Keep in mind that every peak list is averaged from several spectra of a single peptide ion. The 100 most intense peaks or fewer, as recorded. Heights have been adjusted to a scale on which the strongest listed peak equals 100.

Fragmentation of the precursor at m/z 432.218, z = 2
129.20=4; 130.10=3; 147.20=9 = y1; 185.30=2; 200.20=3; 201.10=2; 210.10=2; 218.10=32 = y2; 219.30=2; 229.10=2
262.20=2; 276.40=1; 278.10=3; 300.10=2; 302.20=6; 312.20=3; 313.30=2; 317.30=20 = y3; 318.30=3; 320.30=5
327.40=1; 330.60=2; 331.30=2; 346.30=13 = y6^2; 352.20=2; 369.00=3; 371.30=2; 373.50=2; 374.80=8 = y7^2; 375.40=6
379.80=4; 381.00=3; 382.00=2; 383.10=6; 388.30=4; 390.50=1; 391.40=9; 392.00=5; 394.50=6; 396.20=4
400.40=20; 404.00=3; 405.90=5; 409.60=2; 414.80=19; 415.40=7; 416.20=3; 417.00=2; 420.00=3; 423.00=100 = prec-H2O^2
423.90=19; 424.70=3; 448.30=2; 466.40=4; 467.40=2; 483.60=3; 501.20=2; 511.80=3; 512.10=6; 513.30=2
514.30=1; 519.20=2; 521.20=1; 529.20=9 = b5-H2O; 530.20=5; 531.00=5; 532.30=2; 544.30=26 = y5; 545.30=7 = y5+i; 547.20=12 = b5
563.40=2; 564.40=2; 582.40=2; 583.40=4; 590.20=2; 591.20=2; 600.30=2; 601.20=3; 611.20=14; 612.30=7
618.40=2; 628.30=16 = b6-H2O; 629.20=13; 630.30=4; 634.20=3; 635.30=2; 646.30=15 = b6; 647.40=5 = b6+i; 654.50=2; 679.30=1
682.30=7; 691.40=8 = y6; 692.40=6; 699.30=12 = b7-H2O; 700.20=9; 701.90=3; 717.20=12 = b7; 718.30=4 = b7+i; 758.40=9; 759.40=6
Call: DGM(ox)NLVAK 99%
Elemental formula: C35H62N10O13S; Theoretical neutral mass: 862.4219 Da; Backbone bonds with an ion: 6 of 7; Source protein: Trehalose-6-phosphate synthase (otsA, P31677); Position in protein: 362-369; Organism: Escherichia coli

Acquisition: This sample is of Escherichia coli origin. The fragments were produced by CID. Expect fragment mass errors of up to 0.5 m/z.